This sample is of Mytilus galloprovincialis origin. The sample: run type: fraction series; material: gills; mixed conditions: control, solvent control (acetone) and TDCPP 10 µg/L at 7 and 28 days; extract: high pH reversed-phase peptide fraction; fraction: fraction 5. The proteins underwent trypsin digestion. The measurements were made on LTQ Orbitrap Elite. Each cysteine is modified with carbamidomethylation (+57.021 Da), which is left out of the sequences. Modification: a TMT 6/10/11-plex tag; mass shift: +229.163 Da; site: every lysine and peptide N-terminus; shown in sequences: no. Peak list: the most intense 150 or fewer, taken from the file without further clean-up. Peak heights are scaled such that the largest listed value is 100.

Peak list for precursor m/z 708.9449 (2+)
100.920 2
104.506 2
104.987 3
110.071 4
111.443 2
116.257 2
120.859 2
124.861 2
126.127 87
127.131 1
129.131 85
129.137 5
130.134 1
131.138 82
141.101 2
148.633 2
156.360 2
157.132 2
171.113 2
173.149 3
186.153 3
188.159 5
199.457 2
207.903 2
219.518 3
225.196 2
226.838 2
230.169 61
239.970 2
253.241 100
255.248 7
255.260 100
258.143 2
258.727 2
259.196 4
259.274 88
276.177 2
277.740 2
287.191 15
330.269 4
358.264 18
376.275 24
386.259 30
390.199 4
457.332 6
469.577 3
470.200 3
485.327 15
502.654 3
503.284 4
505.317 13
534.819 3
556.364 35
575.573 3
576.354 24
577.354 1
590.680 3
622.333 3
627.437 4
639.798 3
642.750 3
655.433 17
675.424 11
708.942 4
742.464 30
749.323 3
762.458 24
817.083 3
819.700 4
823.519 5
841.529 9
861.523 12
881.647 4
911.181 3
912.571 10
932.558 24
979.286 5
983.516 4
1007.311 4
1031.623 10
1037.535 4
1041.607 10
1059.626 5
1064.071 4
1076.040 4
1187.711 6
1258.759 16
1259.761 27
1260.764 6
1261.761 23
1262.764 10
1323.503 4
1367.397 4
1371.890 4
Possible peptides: {"GVVAVSVAEK": "firm, 99%"}
Molecular formula: C58[13C]8H115N13[15N]2O18
Intensity explained: 56%
Backbone bonds with an ion: 9 of 9
Protein match: WD repeat-containing protein 63 (MGAL_10B057139, A0A8B6FPZ4)
Measured neutral mass: 1415.875 Da
Order taken from the database: none
Interpreted peaks:
- tag reporter, 126.13
- tag reporter, 127.13
- tag reporter, 129.13
- tag reporter, 129.14
- tag reporter, 130.13
- tag reporter, 131.14
- cleaved tag, 230.17
- internal AVS, 258.14
- a1, 259.20
- b1, 287.19
- a2, 358.26
- y1, 376.28
- b2, 386.26
- a3, 457.33
- b3, 485.33
- y2, 505.32
- b4, 556.36
- y3, 576.35
- y3 isotope, 577.35
- a5, 627.44
- b5, 655.43
- y4, 675.42
- precursor²⁺, 708.94
- b6, 742.46
- y5, 762.46
- b7-H2O, 823.52
- b7, 841.53
- y6, 861.52
- b8, 912.57
- y7, 932.56
- y8, 1031.62
- b9, 1041.61